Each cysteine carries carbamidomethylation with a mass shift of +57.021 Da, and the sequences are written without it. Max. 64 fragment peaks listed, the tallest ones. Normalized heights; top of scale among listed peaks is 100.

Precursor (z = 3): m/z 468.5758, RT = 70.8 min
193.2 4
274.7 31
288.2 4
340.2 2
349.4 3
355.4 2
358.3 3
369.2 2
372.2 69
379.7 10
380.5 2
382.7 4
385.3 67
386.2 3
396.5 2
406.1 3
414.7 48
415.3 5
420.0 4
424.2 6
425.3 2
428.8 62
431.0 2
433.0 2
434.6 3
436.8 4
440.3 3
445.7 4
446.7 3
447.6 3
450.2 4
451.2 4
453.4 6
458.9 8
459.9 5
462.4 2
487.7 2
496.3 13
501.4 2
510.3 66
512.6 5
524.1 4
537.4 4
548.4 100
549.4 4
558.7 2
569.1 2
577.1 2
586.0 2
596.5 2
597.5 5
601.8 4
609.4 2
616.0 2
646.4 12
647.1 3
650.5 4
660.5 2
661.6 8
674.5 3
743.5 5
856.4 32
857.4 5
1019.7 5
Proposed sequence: M[Oxidation]VHDFPIYPIR
Confidence: 99%
Modified residues: oxidation on M1
Theoretical neutral mass: 1402.7067 Da
Precursor error: -0.8 ppm
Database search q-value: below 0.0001
Protein match: Esterase-like protein (NWMN_2251, A0A0H3KA53)
Organism: Staphylococcus aureus
Measured neutral mass: 1402.706 Da
Stretches of unproven order: M1-D4, I10-R11
Fragment ions:
- 288.2: y2
- 385.3: y3
- 548.4: y4
- 274.7: y4^2
- 661.6: y5
- 379.7: y6^2
- 453.4: y7^2
- 646.4: b5
- 743.5: b6
- 372.2: b6^2
- 856.4: b7
- 428.8: b7^2
- 1019.7: b8
- 510.3: b8^2
- 386.2: y3 M+1
- 549.4: y4 M+1
- 857.4: b7 M+1

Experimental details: The sample was sourced from Staphylococcus aureus subsp. aureus str. Newman. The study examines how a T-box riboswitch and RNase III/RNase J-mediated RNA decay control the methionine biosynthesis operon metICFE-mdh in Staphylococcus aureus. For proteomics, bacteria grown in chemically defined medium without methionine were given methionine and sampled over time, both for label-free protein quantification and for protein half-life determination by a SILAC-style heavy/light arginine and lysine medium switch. Sample conditions: strain: Newman; material: cells; medium: chemically defined medium without methionine; treatment: methionine addition after methionine deprivation; dose: 10 mM methionine; time: 60 min after methionine addition; method: Orbitrap Elite, label-free. The proteins had been digested by trypsin. Which fragmentation method? CID. Expect fragment mass errors of up to 0.5 m/z.